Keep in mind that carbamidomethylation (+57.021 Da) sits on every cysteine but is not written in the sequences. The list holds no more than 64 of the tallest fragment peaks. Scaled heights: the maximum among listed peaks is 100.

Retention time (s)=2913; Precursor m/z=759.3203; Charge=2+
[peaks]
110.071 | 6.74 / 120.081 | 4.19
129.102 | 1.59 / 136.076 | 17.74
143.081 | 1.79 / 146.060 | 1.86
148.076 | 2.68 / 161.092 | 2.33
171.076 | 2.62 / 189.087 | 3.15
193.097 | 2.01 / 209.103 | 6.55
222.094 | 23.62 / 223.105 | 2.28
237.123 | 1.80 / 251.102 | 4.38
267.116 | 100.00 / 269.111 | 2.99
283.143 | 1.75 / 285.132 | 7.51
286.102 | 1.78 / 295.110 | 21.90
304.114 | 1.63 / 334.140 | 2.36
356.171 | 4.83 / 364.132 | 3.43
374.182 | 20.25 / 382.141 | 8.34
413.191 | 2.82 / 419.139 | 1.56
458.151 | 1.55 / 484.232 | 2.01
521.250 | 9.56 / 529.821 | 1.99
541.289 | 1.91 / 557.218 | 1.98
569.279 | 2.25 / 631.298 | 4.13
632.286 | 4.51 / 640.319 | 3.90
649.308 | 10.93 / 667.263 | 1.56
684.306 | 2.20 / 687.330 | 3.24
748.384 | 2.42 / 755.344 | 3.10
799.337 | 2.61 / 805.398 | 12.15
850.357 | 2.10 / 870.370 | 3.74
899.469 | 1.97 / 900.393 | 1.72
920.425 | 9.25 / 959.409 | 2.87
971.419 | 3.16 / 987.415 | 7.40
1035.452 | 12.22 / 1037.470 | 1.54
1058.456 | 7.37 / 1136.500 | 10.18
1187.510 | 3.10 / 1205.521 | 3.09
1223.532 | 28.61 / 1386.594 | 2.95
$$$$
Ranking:
  MYSTDDGVQFHAF 99%
PTMs: none
Formula: C68H92N16O22S
Mass error: -2.1 ppm
Bond coverage: 11 of 12
Species: Homo sapiens
Matched peaks:
- immonium H, 110.071
- immonium F, 120.081
- immonium Y, 136.076
- y1-H2O, 148.076
- int ST-CO, 161.092
- int ST-H2O, 171.076
- int ST, 189.087
- int HA, 209.103
- int YS-CO, 223.105
- y2, 237.123
- int YS, 251.102
- a2, 267.116
- int FH, 285.132
- int STD-H2O, 286.102
- b2, 295.110
- int STD, 304.114
- y3-H2O, 356.171
- b3-H2O, 364.132
- y3, 374.182
- b3, 382.141
- int QFH, 413.191
- int STDD, 419.139
- int QFHA, 484.232
- y4, 521.250
- y5-NH3, 632.286
- y5, 649.308
- y6, 748.384
- y7, 805.398
- y8, 920.425
- y9, 1035.452
- y10, 1136.500
- y11-H2O, 1205.521
- y11, 1223.532
- y12, 1386.594

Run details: The sample was prepared from Homo sapiens. Fragmentation: HCD.